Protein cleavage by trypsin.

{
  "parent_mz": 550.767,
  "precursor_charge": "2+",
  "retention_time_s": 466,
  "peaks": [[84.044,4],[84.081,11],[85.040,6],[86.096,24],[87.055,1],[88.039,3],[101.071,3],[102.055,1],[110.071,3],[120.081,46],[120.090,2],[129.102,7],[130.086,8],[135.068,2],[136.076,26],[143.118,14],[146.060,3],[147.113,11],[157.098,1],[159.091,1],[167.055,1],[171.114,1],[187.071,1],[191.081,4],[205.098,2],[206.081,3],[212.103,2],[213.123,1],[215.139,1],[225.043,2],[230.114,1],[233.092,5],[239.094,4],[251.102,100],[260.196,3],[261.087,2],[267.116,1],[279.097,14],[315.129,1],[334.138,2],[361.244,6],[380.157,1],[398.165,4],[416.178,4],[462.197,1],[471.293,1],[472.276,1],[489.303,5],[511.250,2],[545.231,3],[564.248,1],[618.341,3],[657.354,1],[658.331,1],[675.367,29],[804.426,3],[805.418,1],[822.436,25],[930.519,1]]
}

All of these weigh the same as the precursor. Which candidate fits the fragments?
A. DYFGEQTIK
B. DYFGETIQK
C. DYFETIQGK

A, which is DYFGEQTIK. Matching b and y ions: 8 for A, 6 for B and 4 for C.

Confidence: 0.99
Peak assignments: 251.102 (a2), 120.081 (Imm-F), 675.367 (y6), 136.076 (Imm-Y), 822.436 (y7), 86.096 (Imm-L/I), 279.097 (b2), 147.113 (y1), 84.081 (Imm-K-17), 130.086 (y1-17), 129.102 (y1-18), 361.244 (y3), 489.303 (y4), 84.044 (Imm-E-18), 416.178 (int GEQT), 618.341 (y5), 88.039 (a1), 101.071 (Imm-Q), 260.196 (y2), 804.426 (y7-18), 212.103 (int QT-18), 261.087 (b2-18), 334.138 (int FGE), 205.098 (int FG), 187.071 (int GE), 102.055 (Imm-E), 315.129 (int GEQ), 471.293 (y4-18), 472.276 (y4-17), 230.114 (int QT), 215.139 (int TI), 657.354 (y6-18), 462.197 (int FGEQ)